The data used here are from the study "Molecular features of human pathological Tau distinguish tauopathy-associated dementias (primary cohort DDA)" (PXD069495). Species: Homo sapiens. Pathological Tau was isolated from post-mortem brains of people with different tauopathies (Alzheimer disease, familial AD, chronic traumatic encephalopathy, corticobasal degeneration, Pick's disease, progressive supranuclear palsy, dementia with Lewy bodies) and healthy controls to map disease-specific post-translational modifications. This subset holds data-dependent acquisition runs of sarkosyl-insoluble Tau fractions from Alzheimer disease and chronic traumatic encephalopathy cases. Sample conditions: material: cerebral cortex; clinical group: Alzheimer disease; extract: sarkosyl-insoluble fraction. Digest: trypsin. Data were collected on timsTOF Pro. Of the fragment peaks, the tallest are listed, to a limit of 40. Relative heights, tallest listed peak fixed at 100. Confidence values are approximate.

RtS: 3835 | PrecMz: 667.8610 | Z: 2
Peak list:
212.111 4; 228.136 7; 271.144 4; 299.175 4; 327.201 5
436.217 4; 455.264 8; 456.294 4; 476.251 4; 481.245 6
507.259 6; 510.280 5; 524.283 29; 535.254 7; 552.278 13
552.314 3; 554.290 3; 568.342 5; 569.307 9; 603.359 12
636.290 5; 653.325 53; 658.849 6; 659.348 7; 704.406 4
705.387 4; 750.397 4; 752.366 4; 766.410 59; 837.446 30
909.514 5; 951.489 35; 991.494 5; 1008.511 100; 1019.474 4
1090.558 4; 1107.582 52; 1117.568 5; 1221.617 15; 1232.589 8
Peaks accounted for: 524.283: y(4), 653.325: y(5) +E, 766.410: y(6) +L, 837.446: y(7) +A, 951.489: y(8) +N, 476.251: y(8)^2, 1008.511: y(9) +G, 1107.582: y(10) +V, 554.290: y(10)^2, 1221.617: y(11) +N, 228.136: b(2) +IN, 327.201: b(3) +V, 569.307: b(6) +GNA, 507.259: y(4)-NH3, 636.290: y(5)-NH3, 991.494: y(9)-NH3, 1090.558: y(10)-NH3, 481.245: b(5)-NH3, 552.278: b(6)-NH3, 658.849: parent-H2O^2, 659.348: parent-NH3^2
Possible peptides:
1. INVGNALEYVSR, probability 0.99
Modifications: none
Elemental formula: C58H95N17O19
Precursor error: +6.3 ppm
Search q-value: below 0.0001
Protein: Collagen alpha-3(VI) chain (COL6A3, P12111)
Residues: 1310-1321
Neutral mass: 1333.707 Da
Termini: one end was not made by the enzyme
Residues whose order the peaks leave open: Y9-R12